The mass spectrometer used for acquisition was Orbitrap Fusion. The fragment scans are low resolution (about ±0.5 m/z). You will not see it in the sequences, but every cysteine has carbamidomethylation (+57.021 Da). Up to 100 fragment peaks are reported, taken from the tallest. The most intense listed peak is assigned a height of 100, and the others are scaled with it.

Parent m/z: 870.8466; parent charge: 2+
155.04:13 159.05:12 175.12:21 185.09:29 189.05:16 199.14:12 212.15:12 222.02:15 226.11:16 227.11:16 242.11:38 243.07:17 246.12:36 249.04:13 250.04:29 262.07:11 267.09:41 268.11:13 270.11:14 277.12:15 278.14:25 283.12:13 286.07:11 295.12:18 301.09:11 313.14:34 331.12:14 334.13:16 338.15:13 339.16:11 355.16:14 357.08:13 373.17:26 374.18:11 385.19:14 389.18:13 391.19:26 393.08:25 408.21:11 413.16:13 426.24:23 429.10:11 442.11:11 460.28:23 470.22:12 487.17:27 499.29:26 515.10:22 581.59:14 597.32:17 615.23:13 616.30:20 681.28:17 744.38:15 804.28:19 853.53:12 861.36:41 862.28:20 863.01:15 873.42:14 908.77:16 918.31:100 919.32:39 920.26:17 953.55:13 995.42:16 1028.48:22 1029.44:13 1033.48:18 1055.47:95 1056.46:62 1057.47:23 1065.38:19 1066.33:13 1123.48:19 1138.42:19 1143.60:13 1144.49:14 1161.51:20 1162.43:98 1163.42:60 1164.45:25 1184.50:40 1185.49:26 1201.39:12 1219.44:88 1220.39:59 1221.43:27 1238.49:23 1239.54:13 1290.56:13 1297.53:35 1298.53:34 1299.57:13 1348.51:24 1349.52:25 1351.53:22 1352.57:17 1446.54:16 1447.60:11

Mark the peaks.
185.09: y1, 189.05: b2, 242.11: y2, 246.12: b3, 355.16: y3-H2O, 373.17: y3, 393.08: b4, 470.22: y4-NH3, 487.17: y4, 616.30: y5, 804.28: y7, 861.36: y8, 918.31: y9, 919.32: y9 isotope, 1065.38: y10, 1066.33: y10 isotope, 1144.49: y11-H2O, 1162.43: y11, 1163.42: y11 isotope, 1219.44: y12, 1220.39: y12 isotope, 1348.51: y13, 1349.52: y13 isotope

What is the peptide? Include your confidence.
  MGGM[Oxidation]EGPFGGGMENMGR[Label:13C(6)15N(4)] (confidence 0.85)
  M[Oxidation]GGMEGPFGGGMENMGR[Label:13C(6)15N(4)] (confidence 0.15)
Positional isomers that this scan does not fully resolve.

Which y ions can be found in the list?
y1, y2, y3, y4, y5, y7, y8, y9, y10, y11, y12 and y13.